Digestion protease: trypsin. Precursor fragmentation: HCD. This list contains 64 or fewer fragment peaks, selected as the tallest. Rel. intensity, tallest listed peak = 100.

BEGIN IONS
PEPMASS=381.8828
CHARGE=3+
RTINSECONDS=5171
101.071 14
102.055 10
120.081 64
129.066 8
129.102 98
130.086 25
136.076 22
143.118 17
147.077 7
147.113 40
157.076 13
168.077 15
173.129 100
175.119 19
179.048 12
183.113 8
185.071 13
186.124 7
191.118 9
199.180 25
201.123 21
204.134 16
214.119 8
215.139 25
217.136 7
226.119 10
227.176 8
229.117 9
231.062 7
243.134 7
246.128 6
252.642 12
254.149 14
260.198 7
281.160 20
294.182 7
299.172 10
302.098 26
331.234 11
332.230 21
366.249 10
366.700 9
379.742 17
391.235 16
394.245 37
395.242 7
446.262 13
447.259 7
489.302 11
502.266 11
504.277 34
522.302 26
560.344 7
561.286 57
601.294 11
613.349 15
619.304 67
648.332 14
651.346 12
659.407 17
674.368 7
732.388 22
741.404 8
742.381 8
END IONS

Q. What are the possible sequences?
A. QGILLDGDKGK 0.99

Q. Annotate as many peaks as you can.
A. a1 at 101.071; y1-H2O at 129.102; y1-NH3 at 130.086; y1 at 147.113; b2-H2O at 168.077; y2-H2O at 186.124; y2 at 204.134; y5²⁺ at 252.642; b3-H2O at 281.160; b3 at 299.172; y3 at 332.230; y7²⁺ at 366.700; b4-H2O at 394.245; y4 at 447.259; y5 at 504.277; y6-H2O at 601.294; y6 at 619.304; y7 at 732.388

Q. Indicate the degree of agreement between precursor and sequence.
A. Compared with the calculated m/z (381.8838), the error amounts to -2.6 ppm.